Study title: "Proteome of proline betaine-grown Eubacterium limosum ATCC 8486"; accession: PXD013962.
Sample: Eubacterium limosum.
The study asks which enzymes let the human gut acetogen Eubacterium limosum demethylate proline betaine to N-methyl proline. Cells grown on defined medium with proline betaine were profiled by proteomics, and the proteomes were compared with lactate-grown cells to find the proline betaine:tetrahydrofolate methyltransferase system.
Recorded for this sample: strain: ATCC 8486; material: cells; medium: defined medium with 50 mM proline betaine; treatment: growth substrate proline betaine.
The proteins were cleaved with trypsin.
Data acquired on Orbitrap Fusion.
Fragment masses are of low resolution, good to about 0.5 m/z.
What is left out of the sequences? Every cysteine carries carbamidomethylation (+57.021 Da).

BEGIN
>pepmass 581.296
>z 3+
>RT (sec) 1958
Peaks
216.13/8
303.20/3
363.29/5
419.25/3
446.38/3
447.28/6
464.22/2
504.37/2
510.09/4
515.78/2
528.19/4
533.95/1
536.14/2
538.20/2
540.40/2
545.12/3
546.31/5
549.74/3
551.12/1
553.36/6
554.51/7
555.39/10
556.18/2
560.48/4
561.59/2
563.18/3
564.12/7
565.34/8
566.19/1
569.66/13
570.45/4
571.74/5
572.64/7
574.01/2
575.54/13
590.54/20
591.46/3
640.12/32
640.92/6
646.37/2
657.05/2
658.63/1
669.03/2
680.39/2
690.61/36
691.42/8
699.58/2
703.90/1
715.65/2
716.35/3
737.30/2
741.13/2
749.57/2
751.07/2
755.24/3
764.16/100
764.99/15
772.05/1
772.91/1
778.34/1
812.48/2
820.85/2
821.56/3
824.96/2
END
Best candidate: TNFTVGDLTIDFDKR
Probability correct: 99%
Modifications: none | Explained intensity: 57% | Backbone bonds with an ion: 7 of 14 | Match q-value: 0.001 | Protein's organism: Eubacterium limosum | Order not shown by the fragments: T1-N2, G6-I10, F12-D13, K14-R15
Assignments: 216.13 b2+, 303.20 y2+, 363.29 b3+, 546.31 b5-NH3+, 563.18 b5+, 565.34 y4+, 566.19 y4+ iso1, 575.54 precursor-H2O+++, 590.54 y10++, 640.12 y11++, 680.39 y5+, 690.61 y12++, 764.16 y13++